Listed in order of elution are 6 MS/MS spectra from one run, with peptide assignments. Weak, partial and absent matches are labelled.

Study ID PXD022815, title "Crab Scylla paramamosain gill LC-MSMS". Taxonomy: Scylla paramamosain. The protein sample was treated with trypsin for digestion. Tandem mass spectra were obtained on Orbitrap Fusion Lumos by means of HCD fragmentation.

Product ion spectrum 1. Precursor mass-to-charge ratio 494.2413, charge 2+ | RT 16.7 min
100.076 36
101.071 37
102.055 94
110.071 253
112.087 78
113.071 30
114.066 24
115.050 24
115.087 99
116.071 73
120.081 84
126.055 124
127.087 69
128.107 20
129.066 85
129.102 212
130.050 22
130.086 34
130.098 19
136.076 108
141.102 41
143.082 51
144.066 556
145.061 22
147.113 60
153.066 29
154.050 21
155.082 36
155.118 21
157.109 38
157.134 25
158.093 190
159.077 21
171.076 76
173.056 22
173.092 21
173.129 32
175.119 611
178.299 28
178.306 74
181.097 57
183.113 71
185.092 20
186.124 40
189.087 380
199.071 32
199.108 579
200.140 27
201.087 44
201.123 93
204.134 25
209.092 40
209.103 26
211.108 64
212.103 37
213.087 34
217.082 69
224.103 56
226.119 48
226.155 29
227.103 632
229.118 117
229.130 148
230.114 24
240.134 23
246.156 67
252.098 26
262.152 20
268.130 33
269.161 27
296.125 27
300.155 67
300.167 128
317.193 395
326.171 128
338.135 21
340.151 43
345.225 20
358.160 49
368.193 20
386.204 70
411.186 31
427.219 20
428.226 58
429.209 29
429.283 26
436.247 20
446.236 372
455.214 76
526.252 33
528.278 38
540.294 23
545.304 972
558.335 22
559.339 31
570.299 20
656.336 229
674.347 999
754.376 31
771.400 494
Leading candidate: DTPEVEAAR
Est. probability: 0.99
Annotated peaks:
175.119  y1+
246.156  y2+
317.193  y3+
446.236  y4+
545.304  y5+
674.347  y6+
771.400  y7+
386.204  y7++
217.082  b2+
157.109  y1-H2O+
158.093  y1-NH3+
229.130  y2-NH3+
300.167  y3-NH3+
428.226  y4-H2O+
429.209  y4-NH3+
528.278  y5-NH3+
656.336  y6-H2O+
754.376  y7-NH3+
199.071  b2-H2O+
296.125  b3-H2O+
189.087  a2+
115.087  int(AA-CO)
143.082  int(AA)
173.092  int(EA-CO)
181.097  int(TP-H2O)
199.108  int(TP)
201.087  int(EA)
201.123  int(EV-CO)
209.092  int(PE-H2O)
211.108  int(EV-H2O)
227.103  int(PE)
229.118  int(EV)
300.155  int(VEA)
326.171  int(PEV)
340.151  int(EVE-H2O)
358.160  int(EVE)
427.219  int(TPEV)
455.214  int(PEVE)
526.252  int(PEVEA)
102.055  imm E
112.087  imm R-NH3

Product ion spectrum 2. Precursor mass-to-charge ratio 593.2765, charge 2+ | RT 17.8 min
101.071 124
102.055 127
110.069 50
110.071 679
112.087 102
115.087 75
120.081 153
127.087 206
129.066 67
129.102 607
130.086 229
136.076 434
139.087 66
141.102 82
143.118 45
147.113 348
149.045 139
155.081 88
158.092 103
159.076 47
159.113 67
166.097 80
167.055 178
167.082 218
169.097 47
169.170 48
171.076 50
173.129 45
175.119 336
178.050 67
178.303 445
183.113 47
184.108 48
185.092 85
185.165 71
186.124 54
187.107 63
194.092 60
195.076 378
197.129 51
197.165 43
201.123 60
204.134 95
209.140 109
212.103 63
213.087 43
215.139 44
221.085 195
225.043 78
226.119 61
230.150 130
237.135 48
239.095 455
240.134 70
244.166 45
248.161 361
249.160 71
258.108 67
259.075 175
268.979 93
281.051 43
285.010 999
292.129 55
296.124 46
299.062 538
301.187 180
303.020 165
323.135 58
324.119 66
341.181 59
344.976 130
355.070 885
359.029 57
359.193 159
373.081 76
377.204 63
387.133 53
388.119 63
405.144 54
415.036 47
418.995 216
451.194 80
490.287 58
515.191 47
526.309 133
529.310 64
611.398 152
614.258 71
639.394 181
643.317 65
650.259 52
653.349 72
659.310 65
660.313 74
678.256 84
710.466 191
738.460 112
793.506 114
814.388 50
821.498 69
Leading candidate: QM[Oxidation]EQYLETK
Est. probability: 0.95
Annotated peaks:
147.113  y1+
248.161  y2+
377.204  y3+
490.287  y4+
653.349  y5+
405.144  b3+
129.102  y1-H2O+
130.086  y1-NH3+
230.150  y2-H2O+
359.193  y3-H2O+
237.135  y4-NH3++
212.103  b2-CH4SO+
259.075  b2-NH3+
387.133  b3-H2O+
388.119  b3-NH3+
515.191  b4-H2O+
678.256  b5-H2O+
101.071  a1+
102.055  imm E
136.076  imm Y

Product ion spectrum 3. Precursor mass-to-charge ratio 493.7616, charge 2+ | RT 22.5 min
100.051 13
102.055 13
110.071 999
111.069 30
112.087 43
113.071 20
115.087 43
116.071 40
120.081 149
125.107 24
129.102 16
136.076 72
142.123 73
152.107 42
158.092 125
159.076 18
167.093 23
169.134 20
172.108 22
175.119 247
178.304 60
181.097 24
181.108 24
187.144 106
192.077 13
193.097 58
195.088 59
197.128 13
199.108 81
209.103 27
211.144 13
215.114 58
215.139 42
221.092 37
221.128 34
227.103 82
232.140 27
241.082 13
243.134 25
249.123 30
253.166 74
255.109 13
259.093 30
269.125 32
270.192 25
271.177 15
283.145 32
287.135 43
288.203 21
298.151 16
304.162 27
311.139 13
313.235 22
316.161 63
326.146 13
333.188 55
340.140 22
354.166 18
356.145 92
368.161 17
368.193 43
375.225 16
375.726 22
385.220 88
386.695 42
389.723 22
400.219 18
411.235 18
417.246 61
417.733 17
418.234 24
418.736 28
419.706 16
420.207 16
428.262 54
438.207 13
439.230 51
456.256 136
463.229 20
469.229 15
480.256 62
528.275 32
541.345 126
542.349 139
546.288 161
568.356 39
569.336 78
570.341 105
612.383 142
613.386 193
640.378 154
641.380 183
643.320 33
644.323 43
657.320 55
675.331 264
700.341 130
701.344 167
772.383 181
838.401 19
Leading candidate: LPTEEEIR
Est. probability: 0.90
Annotated peaks:
175.119  y1+
288.203  y2+
417.246  y3+
546.288  y4+
675.331  y5+
211.144  b2+
158.092  y1-NH3+
271.177  y2-NH3+
400.219  y3-NH3+
528.275  y4-H2O+
657.320  y5-H2O+
102.055  imm E
112.087  imm R-NH3
Probably mixed in: IRDAIAHGYFTGR, charge 3, m/z 492.93; its peaks: y2+ 232.140, b2+ 270.192, y3+ 333.188, b3+ 385.220, b4+ 456.256, y4+ 480.256, b6+ 640.378, y5+ 643.320, y6+ 700.341

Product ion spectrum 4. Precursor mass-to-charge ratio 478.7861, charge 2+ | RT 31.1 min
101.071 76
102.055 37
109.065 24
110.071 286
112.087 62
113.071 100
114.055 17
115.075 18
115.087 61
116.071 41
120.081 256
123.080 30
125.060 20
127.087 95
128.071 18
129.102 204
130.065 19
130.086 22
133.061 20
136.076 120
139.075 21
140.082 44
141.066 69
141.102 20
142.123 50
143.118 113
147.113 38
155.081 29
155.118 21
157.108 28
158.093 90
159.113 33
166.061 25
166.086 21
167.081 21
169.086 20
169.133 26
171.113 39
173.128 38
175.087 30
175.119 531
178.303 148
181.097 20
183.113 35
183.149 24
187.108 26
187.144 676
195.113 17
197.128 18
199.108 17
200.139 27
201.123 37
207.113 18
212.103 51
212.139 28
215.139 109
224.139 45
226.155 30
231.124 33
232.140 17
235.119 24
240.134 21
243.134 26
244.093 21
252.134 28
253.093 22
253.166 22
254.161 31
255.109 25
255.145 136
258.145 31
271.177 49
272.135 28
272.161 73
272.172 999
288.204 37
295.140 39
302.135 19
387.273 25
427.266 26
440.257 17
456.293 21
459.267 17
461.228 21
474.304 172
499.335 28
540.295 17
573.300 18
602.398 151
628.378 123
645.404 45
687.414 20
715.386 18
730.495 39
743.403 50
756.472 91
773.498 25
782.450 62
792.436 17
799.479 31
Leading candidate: none found

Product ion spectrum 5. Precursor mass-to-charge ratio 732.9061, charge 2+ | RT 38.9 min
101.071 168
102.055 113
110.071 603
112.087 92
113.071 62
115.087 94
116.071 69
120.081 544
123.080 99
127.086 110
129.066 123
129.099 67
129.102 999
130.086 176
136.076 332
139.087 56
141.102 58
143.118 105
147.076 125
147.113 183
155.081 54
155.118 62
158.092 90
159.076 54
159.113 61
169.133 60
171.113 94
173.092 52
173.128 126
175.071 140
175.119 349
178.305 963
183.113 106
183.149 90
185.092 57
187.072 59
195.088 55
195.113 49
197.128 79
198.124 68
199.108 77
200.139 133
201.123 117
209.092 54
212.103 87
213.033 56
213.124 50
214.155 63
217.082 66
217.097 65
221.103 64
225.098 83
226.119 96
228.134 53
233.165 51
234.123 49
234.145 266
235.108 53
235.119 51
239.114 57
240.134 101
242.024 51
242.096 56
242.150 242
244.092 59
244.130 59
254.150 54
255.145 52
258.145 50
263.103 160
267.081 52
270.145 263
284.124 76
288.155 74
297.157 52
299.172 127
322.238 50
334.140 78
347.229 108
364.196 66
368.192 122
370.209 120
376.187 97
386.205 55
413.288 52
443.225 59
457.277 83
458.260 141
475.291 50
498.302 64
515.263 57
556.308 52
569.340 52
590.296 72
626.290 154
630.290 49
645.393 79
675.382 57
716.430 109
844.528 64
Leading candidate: SSIFDAKAGIQLSK
Est. probability: 0.99
Annotated peaks:
147.113  y1+
234.145  y2+
347.229  y3+
475.291  y4+
645.393  y6+
716.430  y7+
844.528  y8+
175.071  b2+
288.155  b3+
129.102  y1-H2O+
130.086  y1-NH3+
457.277  y4-H2O+
458.260  y4-NH3+
270.145  b3-H2O+
147.076  a2+
242.150  int(AGI)
299.172  int(GIQ)
334.140  int(FDA)
370.209  int(AGIQ)
376.187  int(IFD)
386.205  int(DAKA)
101.071  imm Q
120.081  imm F

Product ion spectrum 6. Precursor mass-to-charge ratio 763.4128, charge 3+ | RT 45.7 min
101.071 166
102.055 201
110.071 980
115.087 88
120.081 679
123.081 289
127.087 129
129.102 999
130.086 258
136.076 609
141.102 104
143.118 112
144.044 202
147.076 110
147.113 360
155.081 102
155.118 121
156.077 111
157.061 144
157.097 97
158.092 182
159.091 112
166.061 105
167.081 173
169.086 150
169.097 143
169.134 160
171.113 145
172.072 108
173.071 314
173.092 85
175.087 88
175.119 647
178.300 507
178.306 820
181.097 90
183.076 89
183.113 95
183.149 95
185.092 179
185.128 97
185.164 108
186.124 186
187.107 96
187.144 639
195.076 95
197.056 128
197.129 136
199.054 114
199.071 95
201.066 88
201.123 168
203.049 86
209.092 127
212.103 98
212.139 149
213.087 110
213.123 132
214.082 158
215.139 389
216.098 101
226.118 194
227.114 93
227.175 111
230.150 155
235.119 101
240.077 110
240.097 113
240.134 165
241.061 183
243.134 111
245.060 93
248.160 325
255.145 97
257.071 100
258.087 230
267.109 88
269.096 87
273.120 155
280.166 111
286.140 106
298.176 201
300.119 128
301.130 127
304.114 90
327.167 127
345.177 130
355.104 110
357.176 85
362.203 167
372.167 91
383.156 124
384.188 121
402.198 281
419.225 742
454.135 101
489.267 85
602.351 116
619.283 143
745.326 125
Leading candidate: TLTGKTITLEVEPSDTIENVK
Est. probability: 0.30
Annotated peaks:
147.113  y1+
489.267  y4+
215.139  b2+
602.351  b6+
129.102  y1-H2O+
130.086  y1-NH3+
197.129  b2-H2O+
298.176  b3-H2O+
187.144  a2+
102.055  imm E